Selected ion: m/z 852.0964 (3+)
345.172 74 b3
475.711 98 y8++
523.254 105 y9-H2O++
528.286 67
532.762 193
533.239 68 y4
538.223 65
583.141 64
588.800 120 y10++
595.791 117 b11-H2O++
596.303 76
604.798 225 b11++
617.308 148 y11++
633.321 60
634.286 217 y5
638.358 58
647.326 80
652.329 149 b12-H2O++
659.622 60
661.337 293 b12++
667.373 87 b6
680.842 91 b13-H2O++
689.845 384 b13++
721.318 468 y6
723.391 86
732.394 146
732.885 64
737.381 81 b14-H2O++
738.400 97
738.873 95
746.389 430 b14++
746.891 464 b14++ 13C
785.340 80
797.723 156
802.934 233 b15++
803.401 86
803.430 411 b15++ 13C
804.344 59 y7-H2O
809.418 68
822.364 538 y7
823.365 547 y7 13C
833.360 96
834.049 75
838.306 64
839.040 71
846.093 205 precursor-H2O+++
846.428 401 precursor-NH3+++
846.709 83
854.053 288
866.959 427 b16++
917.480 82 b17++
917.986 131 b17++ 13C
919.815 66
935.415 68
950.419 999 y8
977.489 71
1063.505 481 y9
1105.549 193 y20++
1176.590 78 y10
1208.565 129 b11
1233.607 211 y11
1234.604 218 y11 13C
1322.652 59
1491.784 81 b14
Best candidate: ESKPPKPADEEIGIIQTSTEHTF (99%)
Chemical formula: C112H176N28O40 | Theoretical neutral mass: 2553.2599 Da | Precursor error: +2.9 ppm | Bond coverage: 11 of 22 | Taxon: Homo sapiens | Neutral mass: 2553.267 Da | Cleavage: one end was not made by the enzyme | Order taken from the database: E1-K3, P4-K6, P7-E11, E20-F23

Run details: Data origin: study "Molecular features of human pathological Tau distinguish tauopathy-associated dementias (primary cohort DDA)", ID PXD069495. The sample is from Homo sapiens. Sample conditions: material: cerebral cortex; clinical group: chronic traumatic encephalopathy; extract: sarkosyl-insoluble fraction. Peptides were produced with trypsin as the protease. Mass spectrometer used: timsTOF Pro.